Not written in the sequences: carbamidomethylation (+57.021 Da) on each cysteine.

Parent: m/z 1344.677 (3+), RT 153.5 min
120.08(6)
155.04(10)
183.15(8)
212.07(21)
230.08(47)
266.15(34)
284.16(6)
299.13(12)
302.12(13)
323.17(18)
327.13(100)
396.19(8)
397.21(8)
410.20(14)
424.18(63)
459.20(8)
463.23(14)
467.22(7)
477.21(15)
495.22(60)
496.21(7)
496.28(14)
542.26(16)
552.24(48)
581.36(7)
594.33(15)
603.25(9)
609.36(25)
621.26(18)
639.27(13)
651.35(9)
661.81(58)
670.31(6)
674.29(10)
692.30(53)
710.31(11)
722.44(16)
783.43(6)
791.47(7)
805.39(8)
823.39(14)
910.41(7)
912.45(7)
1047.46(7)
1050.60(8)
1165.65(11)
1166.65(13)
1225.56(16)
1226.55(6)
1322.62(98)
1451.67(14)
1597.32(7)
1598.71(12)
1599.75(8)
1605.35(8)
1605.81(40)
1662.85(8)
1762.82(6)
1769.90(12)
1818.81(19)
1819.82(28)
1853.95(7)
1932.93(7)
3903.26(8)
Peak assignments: 542.26 y4 | 670.31 y5 +Q | 912.45 y7 +EL | 1225.56 y10 +PSE | 1322.62 y11 +P | 661.81 y11++ | 1451.67 y12 +E | 1598.71 y13 +F | 1818.81 y15 +GY | 230.08 b3 +[Formyl]-GSG | 327.13 b4 +P | 424.18 b5 +P | 495.22 b6 +A | 552.24 b7 +G | 639.27 b8 +S | 710.31 b9 +A | 823.39 b10 +L | 155.04 b2-H2O | 212.07 b3-H2O | 477.21 b6-H2O | 621.26 b8-H2O | 692.30 b9-H2O | 805.39 b10-H2O | 299.13 a4 | 396.19 a5 | 467.22 a6 | 266.15 int PPA | 323.17 int GPPA | 397.21 int PIEG | 410.20 int PPAGS | 496.28 int PIEGV | 609.36 int PIEGVI | 120.08 F immonium | 1819.82 y15 isotope
Proposed sequence: [Formyl]-GSGPPAGSALPIEGVILSLQDLIGYFEPPSEELQHEEK
Chance of being right: 0.40
Other contenders: another sequence or form [0.60]

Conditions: Origin (species): Mus musculus. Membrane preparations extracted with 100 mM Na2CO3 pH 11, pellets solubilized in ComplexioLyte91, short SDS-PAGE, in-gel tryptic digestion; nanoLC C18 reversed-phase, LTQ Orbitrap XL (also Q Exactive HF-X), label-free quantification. The sample: genotype: wild type; material: skeletal muscle; extract: integral membrane fraction (carbonate-extracted); time: adult. Digest: trypsin.